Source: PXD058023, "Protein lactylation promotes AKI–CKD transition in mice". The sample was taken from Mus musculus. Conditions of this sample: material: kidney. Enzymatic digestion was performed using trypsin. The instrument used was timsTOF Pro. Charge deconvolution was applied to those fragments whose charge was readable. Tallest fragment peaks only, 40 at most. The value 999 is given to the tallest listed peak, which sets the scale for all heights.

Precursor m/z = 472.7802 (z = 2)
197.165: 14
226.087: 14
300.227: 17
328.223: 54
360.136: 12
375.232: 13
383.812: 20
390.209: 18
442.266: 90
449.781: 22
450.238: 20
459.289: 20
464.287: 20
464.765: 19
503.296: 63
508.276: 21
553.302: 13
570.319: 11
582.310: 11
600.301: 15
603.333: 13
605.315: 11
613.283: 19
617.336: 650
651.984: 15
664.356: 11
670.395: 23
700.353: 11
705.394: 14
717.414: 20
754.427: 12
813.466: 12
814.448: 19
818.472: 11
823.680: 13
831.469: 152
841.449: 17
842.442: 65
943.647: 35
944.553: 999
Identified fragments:
- 300.227: a2
- 328.223: b2
- 375.232: y3
- 442.266: b3
- 503.296: y4
- 553.302: b4-17
- 570.319: b4
- 617.336: y5
- 813.466: y6-18
- 814.448: y6-17
- 831.469: y6
- 944.553: precursor
Best match: LK(hib)NQVTR (confidence 0.90)
PTMs: hydroxyisobutyrylation on K2; Precursor mass error: +0.8 ppm; Matched intensity: 80%; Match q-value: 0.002; Protein match: C-1-tetrahydrofolate synthase, cytoplasmic (Mthfd1, Q922D8); Residues: 20-26; Residues whose order the peaks leave open: V5-R7